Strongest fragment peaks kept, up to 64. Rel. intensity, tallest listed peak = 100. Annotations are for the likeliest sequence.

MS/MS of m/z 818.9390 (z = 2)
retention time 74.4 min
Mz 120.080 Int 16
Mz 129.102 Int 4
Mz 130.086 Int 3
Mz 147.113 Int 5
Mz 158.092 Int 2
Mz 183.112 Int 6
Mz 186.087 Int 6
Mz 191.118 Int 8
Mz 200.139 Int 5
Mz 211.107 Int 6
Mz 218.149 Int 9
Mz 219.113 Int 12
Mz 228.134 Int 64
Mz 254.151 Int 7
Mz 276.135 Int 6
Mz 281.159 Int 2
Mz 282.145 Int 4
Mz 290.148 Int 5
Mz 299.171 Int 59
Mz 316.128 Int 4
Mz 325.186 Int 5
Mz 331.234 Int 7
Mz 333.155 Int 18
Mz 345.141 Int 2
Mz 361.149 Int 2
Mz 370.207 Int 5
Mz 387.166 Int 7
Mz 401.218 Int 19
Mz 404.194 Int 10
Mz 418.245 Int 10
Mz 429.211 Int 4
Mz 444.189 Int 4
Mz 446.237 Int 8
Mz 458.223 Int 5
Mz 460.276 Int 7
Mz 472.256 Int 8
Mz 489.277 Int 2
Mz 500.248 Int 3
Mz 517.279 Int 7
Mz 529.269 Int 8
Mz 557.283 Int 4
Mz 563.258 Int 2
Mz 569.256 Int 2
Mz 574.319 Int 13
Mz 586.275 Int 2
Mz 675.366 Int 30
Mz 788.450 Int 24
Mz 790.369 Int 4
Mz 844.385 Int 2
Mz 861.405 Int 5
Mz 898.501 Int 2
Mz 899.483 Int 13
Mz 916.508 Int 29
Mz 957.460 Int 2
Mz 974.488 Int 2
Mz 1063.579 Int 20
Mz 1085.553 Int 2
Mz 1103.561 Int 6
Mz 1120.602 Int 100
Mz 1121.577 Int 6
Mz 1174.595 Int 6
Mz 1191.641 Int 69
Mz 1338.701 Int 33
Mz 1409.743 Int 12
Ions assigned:
m/z 147.11: y1+
m/z 218.15: y2+
m/z 331.23: y3+
m/z 460.28: y4+
m/z 574.32: y5+
m/z 675.37: y6+
m/z 788.45: y7+
m/z 916.51: y8+
m/z 1063.58: y9+
m/z 1120.60: y10+
m/z 1191.64: y11+
m/z 1338.70: y12+
m/z 1409.74: y13+
m/z 228.13: b2+
m/z 299.17: b3+
m/z 446.24: b4+
m/z 517.28: b5+
m/z 129.10: y1-H2O+
m/z 130.09: y1-NH3+
m/z 898.50: y8-H2O+
m/z 899.48: y8-NH3+
m/z 211.11: b2-NH3+
m/z 281.16: b3-H2O+
m/z 282.15: b3-NH3+
m/z 429.21: b4-NH3+
m/z 500.25: b5-NH3+
m/z 200.14: a2+
m/z 418.25: a4+
m/z 158.09: int(NA-CO)
m/z 186.09: int(NA)
m/z 191.12: int(AF-CO)
m/z 219.11: int(AF)
m/z 276.14: int(FQ)
m/z 290.15: int(AFA)
m/z 333.16: int(NAF)
m/z 345.14: int(TNE)
m/z 404.19: int(NAFA)
m/z 458.22: int(ITNE)
m/z 120.08: immonium F
Best hit: LNAFAGFQITNELAK, firm
PTMs: none | Matched intensity: 84% | Bond coverage: 13 of 14 | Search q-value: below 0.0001 | Organism: Sordaria macrospora

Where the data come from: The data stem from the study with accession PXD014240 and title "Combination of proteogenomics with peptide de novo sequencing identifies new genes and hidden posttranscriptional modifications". Sample species: Sordaria macrospora. The sample: strain: R19027 (wild type); genotype: wild type; genome: PRJNA391581; material: mycelium; time: 7 days; medium: BMM liquid medium; method: trypsin digestion, pH 8. Digestion enzyme: trypsin.